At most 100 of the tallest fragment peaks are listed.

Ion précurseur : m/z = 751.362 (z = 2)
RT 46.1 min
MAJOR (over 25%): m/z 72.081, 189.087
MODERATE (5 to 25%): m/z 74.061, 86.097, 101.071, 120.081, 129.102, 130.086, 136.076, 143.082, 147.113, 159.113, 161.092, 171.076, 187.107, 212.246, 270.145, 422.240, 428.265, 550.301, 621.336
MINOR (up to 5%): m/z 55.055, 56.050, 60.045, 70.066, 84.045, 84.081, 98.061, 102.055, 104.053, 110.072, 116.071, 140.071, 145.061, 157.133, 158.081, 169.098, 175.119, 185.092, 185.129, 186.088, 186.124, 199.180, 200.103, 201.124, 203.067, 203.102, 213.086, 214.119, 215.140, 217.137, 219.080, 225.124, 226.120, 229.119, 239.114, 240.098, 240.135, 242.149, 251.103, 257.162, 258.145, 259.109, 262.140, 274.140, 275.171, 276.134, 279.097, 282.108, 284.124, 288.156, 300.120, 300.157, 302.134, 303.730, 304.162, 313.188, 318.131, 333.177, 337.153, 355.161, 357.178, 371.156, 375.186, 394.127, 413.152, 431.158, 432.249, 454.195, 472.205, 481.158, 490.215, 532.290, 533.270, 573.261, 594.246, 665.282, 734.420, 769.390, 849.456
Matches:
1. TSVSDYDLAQFQK 99%
Mods: none
Molecular formula: C66H100N16O24
Monoisotopic mass: 1500.7096 Da
Explained intensity: 77%
Bonds covered: 10 of 12
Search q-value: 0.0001
Precursor neutral mass: 1500.709 Da
Fragment matches: 60.045 [imm S]; 72.081 [imm V]; 74.061 [a1]; 84.045 [imm Q-NH3]; 84.081 [imm K-NH3]; 86.097 [imm L/I]; 101.071 [imm Q]; 120.081 [imm F]; 129.102 [y1-H2O]; 130.086 [y1-NH3]; 136.076 [imm Y]; 147.113 [y1]; 157.133 [int(LA-CO)]; 159.113 [int(SV-CO)]; 161.092 [a2]; 169.098 [int(SV-H2O)]; 171.076 [b2-H2O]; 185.129 [int(LA)]; 187.107 [int(SV)]; 189.087 [b2]; 200.103 [int(AQ)]; 201.124 [int(DL-CO)]; 203.067 [int(SD)]; 229.119 [int(DL)]; 251.103 [int(DY-CO)]; 257.162 [y2-H2O]; 258.145 [y2-NH3]; 270.145 [b3-H2O]; 274.140 [int(SVS)]; 275.171 [y2]; 276.134 [int(QF)]; 279.097 [int(DY)]; 284.124 [int(VSD-H2O)]; 288.156 [b3]; 300.157 [int(DLA)]; 302.134 [int(VSD)]; 313.188 [int(LAQ)]; 357.178 [b4-H2O]; 375.186 [b4]; 394.127 [int(DYD)]; 422.240 [y3]; 472.205 [b5-H2O]; 481.158 [int(SDYD)]; 490.215 [b5]; 532.290 [y4-H2O]; 533.270 [y4-NH3]; 550.301 [y4]; 621.336 [y5]; 734.420 [y6]

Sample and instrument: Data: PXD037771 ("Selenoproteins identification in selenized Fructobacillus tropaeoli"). Source organism: Fructobacillus tropaeoli. Sample conditions: strain: CRL 2034; material: cell-free extract; medium: MRSf; time: 24 h growth; extract: size-exclusion chromatography selenium peak fraction, trypsin digest. Cleavage enzyme: trypsin. Spectra were recorded on Q Exactive HF using HCD fragmentation.